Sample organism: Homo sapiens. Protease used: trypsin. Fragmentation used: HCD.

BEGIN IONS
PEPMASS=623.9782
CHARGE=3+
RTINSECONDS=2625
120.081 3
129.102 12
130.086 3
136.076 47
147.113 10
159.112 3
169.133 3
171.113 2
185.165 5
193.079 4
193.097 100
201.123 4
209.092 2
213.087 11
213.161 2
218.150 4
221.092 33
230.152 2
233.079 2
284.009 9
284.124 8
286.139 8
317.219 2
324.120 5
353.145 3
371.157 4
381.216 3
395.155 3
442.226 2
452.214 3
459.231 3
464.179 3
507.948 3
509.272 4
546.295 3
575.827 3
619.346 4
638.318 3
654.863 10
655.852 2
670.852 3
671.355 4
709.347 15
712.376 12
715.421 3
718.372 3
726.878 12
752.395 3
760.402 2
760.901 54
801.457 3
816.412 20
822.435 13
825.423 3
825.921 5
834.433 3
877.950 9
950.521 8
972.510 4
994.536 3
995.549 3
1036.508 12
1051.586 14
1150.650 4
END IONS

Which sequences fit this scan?
GYEPDASVTKLAEQYAK - firm, 99%

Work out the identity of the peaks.
193.097 a2
760.901 y14++
136.076 immonium Y
221.092 b2
816.412 y15-H2O++
709.347 y6
1051.586 y9
822.435 y7
129.102 y1-H2O
712.376 y13++
213.087 PD internal
654.863 y12++
147.113 y1
284.124 PDA internal
825.921 y15++ iso1
371.157 PDAS internal
218.150 y2
619.346 y11++
509.272 y4
1150.650 y10
201.123 y2-NH3
381.216 y3
752.395 y14-NH3++
825.423 y15++
130.086 y1-NH3
575.827 y10++
638.318 y5
230.152 TK internal

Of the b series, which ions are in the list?
b2.

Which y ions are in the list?
y1, y2, y3, y4, y5, y6, y7, y9, y10, y11, y12, y13, y14 and y15.